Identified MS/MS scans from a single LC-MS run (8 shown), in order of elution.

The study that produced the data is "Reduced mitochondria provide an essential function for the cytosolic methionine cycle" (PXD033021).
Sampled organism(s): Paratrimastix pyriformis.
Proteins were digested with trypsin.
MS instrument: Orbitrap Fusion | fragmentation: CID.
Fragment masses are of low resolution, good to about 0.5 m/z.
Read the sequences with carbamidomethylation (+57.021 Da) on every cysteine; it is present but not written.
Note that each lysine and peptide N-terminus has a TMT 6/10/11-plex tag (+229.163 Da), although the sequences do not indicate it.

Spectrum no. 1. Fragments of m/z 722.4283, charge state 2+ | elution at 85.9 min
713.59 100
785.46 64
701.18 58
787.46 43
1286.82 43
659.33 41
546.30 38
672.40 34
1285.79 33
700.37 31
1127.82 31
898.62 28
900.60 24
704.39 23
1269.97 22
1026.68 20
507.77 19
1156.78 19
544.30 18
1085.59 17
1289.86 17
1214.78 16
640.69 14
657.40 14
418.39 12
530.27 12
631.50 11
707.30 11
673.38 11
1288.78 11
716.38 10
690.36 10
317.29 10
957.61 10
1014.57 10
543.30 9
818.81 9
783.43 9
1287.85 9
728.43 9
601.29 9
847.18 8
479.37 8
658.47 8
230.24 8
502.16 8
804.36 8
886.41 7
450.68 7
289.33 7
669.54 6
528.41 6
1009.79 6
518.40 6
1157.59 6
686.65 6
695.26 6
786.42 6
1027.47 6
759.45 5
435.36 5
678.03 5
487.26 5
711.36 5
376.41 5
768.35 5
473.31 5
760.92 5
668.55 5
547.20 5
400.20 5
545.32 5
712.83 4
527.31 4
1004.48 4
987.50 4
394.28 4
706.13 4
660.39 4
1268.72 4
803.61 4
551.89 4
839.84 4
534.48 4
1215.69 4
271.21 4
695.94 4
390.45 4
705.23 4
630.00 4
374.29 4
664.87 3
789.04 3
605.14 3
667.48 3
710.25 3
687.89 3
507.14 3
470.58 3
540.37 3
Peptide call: STQIGALGGAALR
How sure: 99%
Marked peaks: [(271.21, "y2-17"), (289.33, "a1"), (317.29, "b1"), (400.20, "b2-18"), (418.39, "b2"), (487.26, "y5"), (518.40, "a3"), (527.31, "y6-17"), (528.41, "b3-18"), (544.30, "y6"), (545.32, "y6+i"), (546.30, "b3"), (547.20, "b3+i"), (631.50, "a4"), (657.40, "y7"), (658.47, "y7+i"), (659.33, "b4"), (660.39, "b4+i"), (711.36, "y8-17"), (713.59, "prec-18^2"), (716.38, "b5"), (728.43, "y8"), (785.46, "y9"), (786.42, "y9+i"), (787.46, "b6"), (898.62, "y10"), (900.60, "b7"), (957.61, "b8"), (1014.57, "b9"), (1026.68, "y11"), (1085.59, "b10"), (1127.82, "y12"), (1156.78, "b11"), (1157.59, "b11+i"), (1269.97, "b12")]

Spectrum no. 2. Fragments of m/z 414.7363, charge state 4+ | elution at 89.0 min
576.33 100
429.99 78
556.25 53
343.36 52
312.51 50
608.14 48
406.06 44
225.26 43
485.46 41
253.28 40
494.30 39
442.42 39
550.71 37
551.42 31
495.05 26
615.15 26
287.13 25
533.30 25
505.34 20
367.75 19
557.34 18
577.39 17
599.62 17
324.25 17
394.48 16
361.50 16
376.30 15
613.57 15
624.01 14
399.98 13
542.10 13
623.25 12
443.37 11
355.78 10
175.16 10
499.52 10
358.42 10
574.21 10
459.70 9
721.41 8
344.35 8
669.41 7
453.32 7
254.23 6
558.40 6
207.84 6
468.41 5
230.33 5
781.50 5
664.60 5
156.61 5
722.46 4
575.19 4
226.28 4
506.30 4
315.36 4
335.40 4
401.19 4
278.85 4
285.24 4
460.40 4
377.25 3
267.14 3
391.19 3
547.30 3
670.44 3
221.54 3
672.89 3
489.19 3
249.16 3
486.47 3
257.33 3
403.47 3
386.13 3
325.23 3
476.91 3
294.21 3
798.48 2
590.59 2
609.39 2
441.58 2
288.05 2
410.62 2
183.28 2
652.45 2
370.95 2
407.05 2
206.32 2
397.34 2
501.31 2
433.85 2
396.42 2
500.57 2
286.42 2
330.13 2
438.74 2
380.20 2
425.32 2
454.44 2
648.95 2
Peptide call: LVNLEHFYVHR
How sure: 99%
Marked peaks: [(175.16, "y1"), (287.13, "y6^3"), (312.51, "y2"), (315.36, "a1"), (343.36, "b1"), (361.50, "y5^2"), (367.75, "y8^3"), (399.98, "b5^2"), (429.99, "y6^2"), (442.42, "b2"), (443.37, "b2+i"), (494.30, "y7^2"), (542.10, "b7^2 or y8-18^2"), (550.71, "y8^2"), (556.25, "b3 or y4-18"), (574.21, "y4"), (575.19, "y4+i"), (608.14, "y9^2"), (721.41, "y5"), (722.46, "y5+i"), (798.48, "b5")]

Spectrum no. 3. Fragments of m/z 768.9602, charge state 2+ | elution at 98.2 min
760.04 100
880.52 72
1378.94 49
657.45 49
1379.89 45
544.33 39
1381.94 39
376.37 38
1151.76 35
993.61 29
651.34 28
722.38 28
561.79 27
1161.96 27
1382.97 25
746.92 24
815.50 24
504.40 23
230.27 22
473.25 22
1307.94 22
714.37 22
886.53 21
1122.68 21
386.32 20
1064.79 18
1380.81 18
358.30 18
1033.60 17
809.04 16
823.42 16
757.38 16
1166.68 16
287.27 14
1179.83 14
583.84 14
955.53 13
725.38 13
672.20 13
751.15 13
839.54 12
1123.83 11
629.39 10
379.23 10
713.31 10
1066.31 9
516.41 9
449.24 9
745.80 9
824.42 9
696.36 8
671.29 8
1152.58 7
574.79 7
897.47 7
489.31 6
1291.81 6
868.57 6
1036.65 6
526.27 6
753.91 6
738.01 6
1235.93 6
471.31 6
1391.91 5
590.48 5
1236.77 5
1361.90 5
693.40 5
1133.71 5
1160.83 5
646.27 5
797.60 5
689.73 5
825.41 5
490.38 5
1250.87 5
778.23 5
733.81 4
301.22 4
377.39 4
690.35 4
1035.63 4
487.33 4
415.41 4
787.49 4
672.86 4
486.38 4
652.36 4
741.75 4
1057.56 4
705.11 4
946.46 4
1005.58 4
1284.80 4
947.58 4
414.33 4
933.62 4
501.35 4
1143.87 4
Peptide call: GVSALGTAFQK
How sure: 99%
Marked peaks: [(287.27, "b1"), (358.30, "a2 or y1-18"), (376.37, "y1"), (377.39, "y1+i"), (386.32, "b2"), (473.25, "b3"), (486.38, "y2-18"), (487.33, "y2-17"), (504.40, "y2"), (516.41, "a4"), (526.27, "b4-18"), (544.33, "b4"), (629.39, "a5"), (651.34, "y3"), (652.36, "y3+i"), (657.45, "b5"), (696.36, "b6-18"), (714.37, "b6"), (722.38, "y4"), (760.04, "prec-18^2"), (787.49, "a7"), (797.60, "b7-18"), (815.50, "b7"), (823.42, "y5"), (824.42, "y5+i"), (868.57, "b8-18"), (880.52, "y6"), (886.53, "b8"), (993.61, "y7"), (1005.58, "a9"), (1033.60, "b9"), (1064.79, "y8"), (1151.76, "y9"), (1152.58, "y9+i"), (1250.87, "y10")]

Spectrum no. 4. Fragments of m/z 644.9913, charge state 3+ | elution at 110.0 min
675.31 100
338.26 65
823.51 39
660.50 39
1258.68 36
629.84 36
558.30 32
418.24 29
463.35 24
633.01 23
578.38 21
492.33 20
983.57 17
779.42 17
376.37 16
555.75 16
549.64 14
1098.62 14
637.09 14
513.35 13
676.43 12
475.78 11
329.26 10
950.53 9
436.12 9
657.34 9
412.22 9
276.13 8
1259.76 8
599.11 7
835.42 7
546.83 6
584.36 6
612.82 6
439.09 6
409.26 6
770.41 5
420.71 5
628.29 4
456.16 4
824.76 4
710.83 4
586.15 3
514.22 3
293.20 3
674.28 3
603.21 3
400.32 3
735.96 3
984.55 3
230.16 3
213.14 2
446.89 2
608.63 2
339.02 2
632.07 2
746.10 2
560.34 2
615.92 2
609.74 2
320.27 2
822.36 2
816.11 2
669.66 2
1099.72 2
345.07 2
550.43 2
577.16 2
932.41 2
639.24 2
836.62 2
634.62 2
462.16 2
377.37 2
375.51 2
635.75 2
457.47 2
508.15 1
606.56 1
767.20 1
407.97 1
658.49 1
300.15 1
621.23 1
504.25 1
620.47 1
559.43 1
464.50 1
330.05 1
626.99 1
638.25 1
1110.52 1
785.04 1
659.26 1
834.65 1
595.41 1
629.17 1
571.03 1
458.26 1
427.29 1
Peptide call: VALFYCDCPDSK
How sure: 99%
Marked peaks: [(329.26, "b1"), (338.26, "y4^2"), (376.37, "y1"), (377.37, "y1+i"), (400.32, "b2"), (418.24, "y5^2"), (463.35, "y2"), (464.50, "y2+i"), (475.78, "y6^2"), (492.33, "b6^2"), (513.35, "b3"), (514.22, "b3+i"), (546.83, "y7-18^2"), (549.64, "b7^2"), (555.75, "y7^2"), (560.34, "y3-18"), (578.38, "y3"), (628.29, "y8-18^2"), (629.84, "b8^2"), (637.09, "y8^2"), (657.34, "y4-18"), (658.49, "y4-18+i"), (660.50, "b4"), (675.31, "y4"), (676.43, "y4+i"), (710.83, "y9^2"), (735.96, "b10^2"), (770.41, "b11-18^2"), (779.42, "b11^2"), (823.51, "b5"), (835.42, "y5"), (836.62, "y5+i"), (950.53, "y6"), (983.57, "b6"), (984.55, "b6+i"), (1098.62, "b7"), (1099.72, "b7+i"), (1258.68, "b8"), (1259.76, "b8+i")]

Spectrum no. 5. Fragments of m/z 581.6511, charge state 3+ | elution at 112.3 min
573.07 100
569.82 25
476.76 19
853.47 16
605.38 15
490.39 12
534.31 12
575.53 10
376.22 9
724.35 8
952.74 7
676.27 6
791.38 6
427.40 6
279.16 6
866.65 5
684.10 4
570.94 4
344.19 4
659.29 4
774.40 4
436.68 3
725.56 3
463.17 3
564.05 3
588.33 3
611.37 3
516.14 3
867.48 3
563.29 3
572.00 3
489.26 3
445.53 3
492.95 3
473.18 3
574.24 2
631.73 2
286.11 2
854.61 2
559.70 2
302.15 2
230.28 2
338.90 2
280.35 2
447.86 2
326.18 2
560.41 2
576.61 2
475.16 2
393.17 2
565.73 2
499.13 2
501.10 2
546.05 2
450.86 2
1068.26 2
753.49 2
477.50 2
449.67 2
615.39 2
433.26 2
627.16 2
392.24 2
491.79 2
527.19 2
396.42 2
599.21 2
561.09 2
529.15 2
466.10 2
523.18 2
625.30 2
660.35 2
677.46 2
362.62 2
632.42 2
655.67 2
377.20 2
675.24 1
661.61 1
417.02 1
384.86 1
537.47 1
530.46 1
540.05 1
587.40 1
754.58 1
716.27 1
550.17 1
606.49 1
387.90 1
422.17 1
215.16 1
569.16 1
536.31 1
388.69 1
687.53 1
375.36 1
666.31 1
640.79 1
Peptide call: YFAIEVDADNK
How sure: 99%
Marked peaks: [(376.22, "y1"), (377.20, "y1+i"), (427.40, "b5^2"), (476.76, "b6^2"), (490.39, "y2"), (534.31, "b7^2"), (569.82, "b8^2"), (575.53, "prec-18^3"), (588.33, "y3-17"), (605.38, "y3"), (606.49, "y3+i"), (611.37, "b3"), (659.29, "y4-17"), (660.35, "y4-17+i"), (676.27, "y4"), (677.46, "y4+i"), (724.35, "b4"), (791.38, "y5"), (853.47, "b5"), (854.61, "b5+i")]

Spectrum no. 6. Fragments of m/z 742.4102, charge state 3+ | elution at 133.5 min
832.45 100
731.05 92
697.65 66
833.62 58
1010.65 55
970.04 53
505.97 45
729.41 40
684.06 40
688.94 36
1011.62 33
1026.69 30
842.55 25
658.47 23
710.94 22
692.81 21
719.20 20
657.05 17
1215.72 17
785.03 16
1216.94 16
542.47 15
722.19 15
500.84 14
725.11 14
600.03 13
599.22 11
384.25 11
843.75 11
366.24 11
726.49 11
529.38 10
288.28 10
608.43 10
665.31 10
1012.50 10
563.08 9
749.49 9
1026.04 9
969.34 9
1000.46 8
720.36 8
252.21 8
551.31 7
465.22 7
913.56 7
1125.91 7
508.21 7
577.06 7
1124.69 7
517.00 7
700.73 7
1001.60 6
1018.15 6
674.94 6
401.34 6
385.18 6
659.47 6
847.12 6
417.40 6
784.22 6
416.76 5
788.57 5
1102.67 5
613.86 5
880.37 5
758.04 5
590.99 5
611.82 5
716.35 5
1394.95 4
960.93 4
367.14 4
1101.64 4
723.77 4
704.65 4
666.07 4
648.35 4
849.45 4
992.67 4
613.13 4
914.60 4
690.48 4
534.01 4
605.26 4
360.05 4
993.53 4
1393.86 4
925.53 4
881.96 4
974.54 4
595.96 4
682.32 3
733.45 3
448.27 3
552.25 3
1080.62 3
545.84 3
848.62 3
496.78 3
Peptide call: DYPNLPATNPALAEQLLR
How sure: 99%
Marked peaks: [(288.28, "y2"), (384.25, "y3-17"), (401.34, "y3"), (500.84, "b7^2"), (505.97, "y9^2"), (508.21, "b2"), (529.38, "y4"), (563.08, "y10^2"), (605.26, "b3"), (608.43, "b9^2"), (657.05, "b10^2"), (658.47, "y5"), (659.47, "y5+i"), (692.81, "b11^2"), (697.65, "y13^2"), (729.41, "y6"), (832.45, "b5"), (833.62, "b5+i"), (842.55, "y7"), (913.56, "y8"), (914.60, "y8+i"), (992.67, "y9-18"), (1000.46, "b7"), (1001.60, "b7+i"), (1010.65, "y9"), (1011.62, "y9+i"), (1026.04, "b17^2"), (1101.64, "b8"), (1124.69, "y10"), (1215.72, "b9"), (1393.86, "y13")]

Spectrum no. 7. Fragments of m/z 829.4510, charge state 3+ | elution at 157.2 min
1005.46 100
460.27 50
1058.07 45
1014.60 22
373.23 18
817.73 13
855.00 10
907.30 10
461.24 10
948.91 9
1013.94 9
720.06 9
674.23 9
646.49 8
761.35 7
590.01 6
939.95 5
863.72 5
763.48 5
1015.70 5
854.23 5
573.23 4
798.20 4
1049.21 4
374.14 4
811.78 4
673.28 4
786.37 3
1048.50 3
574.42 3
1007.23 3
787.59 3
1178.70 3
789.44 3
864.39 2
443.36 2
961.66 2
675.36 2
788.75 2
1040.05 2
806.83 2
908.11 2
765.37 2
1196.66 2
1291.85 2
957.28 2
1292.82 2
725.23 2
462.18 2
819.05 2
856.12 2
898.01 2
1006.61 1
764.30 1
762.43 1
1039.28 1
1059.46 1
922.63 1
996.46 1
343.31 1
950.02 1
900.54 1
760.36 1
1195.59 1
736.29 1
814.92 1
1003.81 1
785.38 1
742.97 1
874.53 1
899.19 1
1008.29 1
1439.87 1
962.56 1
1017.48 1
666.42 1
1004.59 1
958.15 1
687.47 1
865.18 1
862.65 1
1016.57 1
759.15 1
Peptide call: TGSVVLGGDYLFSSLSTLSPTR
How sure: 99%
Marked peaks: [(373.23, "y3"), (374.14, "y3+i"), (460.27, "y4"), (461.24, "y4+i"), (573.23, "y5"), (646.49, "b11^2"), (673.28, "b5"), (674.23, "y6"), (675.36, "y6+i"), (720.06, "b12^2"), (761.35, "y7"), (762.43, "y7+i"), (763.48, "b13^2"), (786.37, "b6"), (806.83, "b14^2"), (863.72, "b15^2"), (907.30, "b16^2 or y17^2"), (961.66, "y9"), (962.56, "y9+i"), (1005.46, "b18-18^2"), (1013.94, "b18^2"), (1048.50, "y10"), (1178.70, "b10")]

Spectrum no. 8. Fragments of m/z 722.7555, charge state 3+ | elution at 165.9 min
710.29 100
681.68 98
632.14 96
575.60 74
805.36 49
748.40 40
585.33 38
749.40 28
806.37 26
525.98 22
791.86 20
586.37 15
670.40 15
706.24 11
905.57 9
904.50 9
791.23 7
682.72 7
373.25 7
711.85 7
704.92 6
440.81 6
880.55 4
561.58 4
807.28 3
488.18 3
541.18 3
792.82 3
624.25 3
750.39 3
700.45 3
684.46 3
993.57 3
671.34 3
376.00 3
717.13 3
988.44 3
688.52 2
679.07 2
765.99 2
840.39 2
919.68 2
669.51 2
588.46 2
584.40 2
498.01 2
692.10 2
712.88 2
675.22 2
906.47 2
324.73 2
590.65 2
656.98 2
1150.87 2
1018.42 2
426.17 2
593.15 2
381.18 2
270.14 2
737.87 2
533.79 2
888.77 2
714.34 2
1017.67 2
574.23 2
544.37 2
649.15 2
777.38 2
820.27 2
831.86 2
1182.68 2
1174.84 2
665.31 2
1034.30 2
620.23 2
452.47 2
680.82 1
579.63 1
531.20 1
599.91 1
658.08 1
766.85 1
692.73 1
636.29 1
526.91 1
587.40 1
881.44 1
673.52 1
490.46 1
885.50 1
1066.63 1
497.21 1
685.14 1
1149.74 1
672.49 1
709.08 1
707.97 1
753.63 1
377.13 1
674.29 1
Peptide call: ANAAIPLLGVLVGYPDPTR
How sure: 99%
Marked peaks: [(373.25, "y3"), (488.18, "y4"), (525.98, "b9^2"), (575.60, "b10^2"), (585.33, "y5"), (586.37, "y5+i"), (632.14, "b11^2"), (670.40, "b5"), (671.34, "b5+i"), (681.68, "b12^2"), (700.45, "y13^2"), (710.29, "b13^2"), (748.40, "y6"), (791.86, "b14^2"), (805.36, "y7"), (806.37, "y7+i"), (880.55, "b7"), (881.44, "b7+i"), (904.50, "y8"), (993.57, "b8")]